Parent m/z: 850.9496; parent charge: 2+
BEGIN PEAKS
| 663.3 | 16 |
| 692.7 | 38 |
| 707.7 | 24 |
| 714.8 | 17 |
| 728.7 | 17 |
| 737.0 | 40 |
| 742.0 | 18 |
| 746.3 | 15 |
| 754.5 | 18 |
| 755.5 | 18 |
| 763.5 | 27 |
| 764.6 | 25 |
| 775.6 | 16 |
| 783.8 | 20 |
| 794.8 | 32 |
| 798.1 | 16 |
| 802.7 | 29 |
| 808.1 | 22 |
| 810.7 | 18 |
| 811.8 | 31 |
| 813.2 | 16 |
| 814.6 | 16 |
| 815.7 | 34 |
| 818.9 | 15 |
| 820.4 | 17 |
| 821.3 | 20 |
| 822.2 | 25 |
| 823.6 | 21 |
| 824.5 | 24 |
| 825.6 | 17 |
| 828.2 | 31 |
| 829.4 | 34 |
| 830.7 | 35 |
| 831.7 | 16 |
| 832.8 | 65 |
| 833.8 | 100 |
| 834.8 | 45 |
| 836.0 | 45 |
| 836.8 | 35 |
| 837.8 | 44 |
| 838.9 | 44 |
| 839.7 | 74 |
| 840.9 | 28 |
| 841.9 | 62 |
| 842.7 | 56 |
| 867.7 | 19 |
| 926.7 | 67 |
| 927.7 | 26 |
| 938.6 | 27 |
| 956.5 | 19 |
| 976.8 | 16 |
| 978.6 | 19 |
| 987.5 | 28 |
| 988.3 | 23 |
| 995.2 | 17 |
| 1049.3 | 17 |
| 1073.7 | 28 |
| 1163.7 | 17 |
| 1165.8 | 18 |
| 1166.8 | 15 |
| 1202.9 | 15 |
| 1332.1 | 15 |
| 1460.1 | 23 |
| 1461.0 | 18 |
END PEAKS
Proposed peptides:
1. LKQEEFYGTPTFLK (0.99)
PTMs: none
Elemental formula: C81H121N17O23
Theoretical neutral mass: 1699.8821 Da
Matched intensity: 18%
Backbone bonds with an ion: 5 of 13
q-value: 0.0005
Measured neutral mass: 1699.885 Da
Order not fixed by the main ion series: K2-E4, G8-K14
Ions assigned: 763.5: y7 | 775.6: b6 | 794.8: y13++ | 841.9: prec-H2O++ | 926.7: y8 | 927.7: y8 iso1 | 938.6: b7 | 978.6: b8-NH3 | 1073.7: y9 | 1202.9: y10

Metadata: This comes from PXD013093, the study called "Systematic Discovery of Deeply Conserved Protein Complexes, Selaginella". organism=Selaginella moellendorffii. Co-fractionation mass spectrometry of a native protein extract from the spike moss Selaginella moellendorffii to discover conserved protein complexes. One extract from green tissue was separated by size exclusion chromatography and by a triple-column ion exchange series, and each fraction was analysed by LC-MS/MS. Conditions of this sample: run type: fraction series; material: green tissue; extract: native protein extract, size exclusion chromatography; fraction: SEC fraction 23. Protease: trypsin. Instrument = Orbitrap Fusion Lumos. Fragments were measured at unit resolution, so match them within 0.5 m/z.